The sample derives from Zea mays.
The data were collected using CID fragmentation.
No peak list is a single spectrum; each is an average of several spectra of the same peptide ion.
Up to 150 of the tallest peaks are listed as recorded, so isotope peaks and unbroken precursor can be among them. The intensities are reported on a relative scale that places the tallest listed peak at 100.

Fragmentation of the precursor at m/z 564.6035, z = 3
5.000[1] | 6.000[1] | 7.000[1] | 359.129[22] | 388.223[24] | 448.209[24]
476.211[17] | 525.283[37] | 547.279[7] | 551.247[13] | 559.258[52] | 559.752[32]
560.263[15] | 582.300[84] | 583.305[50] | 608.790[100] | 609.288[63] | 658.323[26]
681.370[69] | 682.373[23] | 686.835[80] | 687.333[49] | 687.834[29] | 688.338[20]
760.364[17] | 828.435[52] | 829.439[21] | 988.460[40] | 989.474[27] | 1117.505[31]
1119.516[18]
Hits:
1. N[Deamidated]GFGVVEC[Carbamidomethyl]FVGHGVGR 0.99
Molecular formula: C74H110N22O22S
Intensity explained: 96%
Bonds covered: 11 of 15
Residues whose order the peaks leave open: N1-G2, G13-R16
Peaks accounted for: 608.790: y11++, 582.300: y6, 686.835: y13++, 681.370: y7, 609.288: y11++ M+1, 828.435: y8, 559.258: y10++, 583.305: y6 M+1, 687.333: y13++ M+1, 988.460: y9, 525.283: y5, 559.752: y10++ M+1, 1117.505: y10, 687.834: y13++ M+2, 989.474: y9 M+1, 658.323: y12++, 448.209: a5, 388.223: y4, 682.373: y7 M+1, 359.129: b4-H2O, 829.439: y8 M+1, 688.338: y13++ M+3, 476.211: b5, 760.364: y14++, 560.263: y10++ M+2